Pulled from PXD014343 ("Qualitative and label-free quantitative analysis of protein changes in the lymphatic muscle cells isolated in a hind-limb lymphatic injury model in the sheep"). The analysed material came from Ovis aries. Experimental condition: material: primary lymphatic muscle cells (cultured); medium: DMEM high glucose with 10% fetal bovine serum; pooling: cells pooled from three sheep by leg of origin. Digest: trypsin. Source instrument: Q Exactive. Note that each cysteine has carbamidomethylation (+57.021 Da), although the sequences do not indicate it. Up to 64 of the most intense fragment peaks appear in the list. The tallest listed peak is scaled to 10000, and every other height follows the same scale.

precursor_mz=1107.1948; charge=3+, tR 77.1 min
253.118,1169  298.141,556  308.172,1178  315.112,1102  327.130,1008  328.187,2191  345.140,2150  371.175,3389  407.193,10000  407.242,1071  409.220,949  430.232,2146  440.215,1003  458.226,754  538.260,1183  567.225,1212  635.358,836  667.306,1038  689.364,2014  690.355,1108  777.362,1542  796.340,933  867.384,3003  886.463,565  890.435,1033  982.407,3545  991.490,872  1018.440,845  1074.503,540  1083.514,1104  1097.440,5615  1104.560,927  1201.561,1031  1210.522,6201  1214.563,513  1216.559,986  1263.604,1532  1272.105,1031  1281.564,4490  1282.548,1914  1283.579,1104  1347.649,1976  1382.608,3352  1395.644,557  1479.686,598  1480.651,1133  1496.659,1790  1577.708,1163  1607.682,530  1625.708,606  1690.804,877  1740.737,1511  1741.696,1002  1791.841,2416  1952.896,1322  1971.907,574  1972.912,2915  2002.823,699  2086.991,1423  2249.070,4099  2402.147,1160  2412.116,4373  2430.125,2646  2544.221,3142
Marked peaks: y2 +AY at 253.118, y4 +PG at 407.193, y5 +C at 567.225, y7 +PL at 777.362, y8 +I at 890.435, y18 at 1972.912, b4 at 345.140, b5 +L at 458.226, b10 at 991.490, b11 +I at 1104.560, b13 +QD at 1347.649, b21++ at 1083.514, b23 +TY at 2430.125, b24++ +I at 1272.105, y27-NH3++ at 1479.686, b4-H2O at 327.130, b5-H2O at 440.215, b20-NH3++ at 1018.440, b21-H2O++ at 1074.503, b22-H2O at 2249.070, b23-H2O at 2412.116, b24-NH3++ at 1263.604, a5 at 430.232, a23 at 2402.147, int PAE at 298.141, int CPG at 315.112, int PLC at 371.175
Top hit: SEAGLPAEVHIQDHGDGTHTITYIPLCPGAY
Posterior probability: 90%
Close rivals: none found
Chemical formula: C146H219N39O48S
Error: +0.3 ppm
Backbone bonds with an ion: 11 of 30
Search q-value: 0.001
Measured neutral mass: 3318.563 Da
Peptide ends: one end was not made by the enzyme
Order not fixed by the main ion series: S1-G4, P6-H10, Q12-D13, H14-I21, T22-Y23, P25-L26, P28-G29, A30-Y31